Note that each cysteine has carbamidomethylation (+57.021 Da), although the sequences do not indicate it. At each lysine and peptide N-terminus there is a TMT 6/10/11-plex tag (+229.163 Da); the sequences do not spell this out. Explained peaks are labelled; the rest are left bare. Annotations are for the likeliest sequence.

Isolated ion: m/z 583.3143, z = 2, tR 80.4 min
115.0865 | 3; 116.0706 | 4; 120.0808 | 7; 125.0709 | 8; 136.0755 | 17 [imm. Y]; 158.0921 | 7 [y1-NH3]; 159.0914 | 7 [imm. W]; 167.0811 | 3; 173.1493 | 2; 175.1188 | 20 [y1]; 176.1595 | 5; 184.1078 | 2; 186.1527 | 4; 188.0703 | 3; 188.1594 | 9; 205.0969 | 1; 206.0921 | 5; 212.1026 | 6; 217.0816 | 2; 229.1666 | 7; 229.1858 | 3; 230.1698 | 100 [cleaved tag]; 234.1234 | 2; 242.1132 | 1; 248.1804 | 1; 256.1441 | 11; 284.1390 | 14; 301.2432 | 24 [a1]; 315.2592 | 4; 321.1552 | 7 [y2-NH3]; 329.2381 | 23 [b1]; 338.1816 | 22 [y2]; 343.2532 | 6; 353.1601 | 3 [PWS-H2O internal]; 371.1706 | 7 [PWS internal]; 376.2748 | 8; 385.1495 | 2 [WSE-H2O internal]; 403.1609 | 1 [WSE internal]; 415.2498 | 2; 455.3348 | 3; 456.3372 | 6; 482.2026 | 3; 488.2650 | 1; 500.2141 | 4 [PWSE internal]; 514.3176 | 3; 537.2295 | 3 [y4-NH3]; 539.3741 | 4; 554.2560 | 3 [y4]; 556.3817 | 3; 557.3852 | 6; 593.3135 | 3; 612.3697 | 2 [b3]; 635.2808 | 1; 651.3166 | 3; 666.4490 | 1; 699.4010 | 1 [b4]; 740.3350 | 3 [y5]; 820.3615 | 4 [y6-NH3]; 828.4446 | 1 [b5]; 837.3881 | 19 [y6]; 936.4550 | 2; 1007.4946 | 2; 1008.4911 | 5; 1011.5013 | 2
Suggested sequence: VPWSEYR
Match probability: 0.99
Mods: only the fixed ones
Monoisotopic mass: 1164.6130 Da
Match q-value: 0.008
Neutral mass: 1164.614 Da

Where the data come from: Proteolysis: trypsin. Fragment spectra were generated by HCD and measured on Q Exactive.